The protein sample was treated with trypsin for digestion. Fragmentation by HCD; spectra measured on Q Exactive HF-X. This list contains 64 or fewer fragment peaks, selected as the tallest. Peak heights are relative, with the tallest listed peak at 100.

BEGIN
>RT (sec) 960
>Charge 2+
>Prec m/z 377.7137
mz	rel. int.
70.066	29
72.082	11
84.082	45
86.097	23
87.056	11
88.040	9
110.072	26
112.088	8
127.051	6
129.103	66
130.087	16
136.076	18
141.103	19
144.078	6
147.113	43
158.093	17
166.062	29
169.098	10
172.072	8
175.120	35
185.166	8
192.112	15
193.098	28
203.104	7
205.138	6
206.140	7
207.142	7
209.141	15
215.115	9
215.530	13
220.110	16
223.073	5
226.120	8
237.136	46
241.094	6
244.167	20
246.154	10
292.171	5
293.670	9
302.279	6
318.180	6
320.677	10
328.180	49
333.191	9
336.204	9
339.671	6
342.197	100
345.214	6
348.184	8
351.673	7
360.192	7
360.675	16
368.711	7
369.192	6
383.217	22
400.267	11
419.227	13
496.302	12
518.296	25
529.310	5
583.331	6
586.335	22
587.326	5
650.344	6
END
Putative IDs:
  VHVTGNK (0.98)
Calculated monoisotopic mass: 753.4133 Da
Explained intensity: 37%
Stretches of unproven order: G5-N6
Identified fragments: y_1-H2O (129.103) | y_6^2 (328.180) | b_2 (237.136) | imm K-NH3 (84.082) | y_1 (147.113) | imm H (110.072) | y_5 (518.296) | y_1-NH3 (130.087) | a_2 (209.141) | y_4 (419.227) | imm V (72.082) | imm N (87.056) | b_3 (336.204) | prec-H2O^2 (368.711) | y_3 (318.180)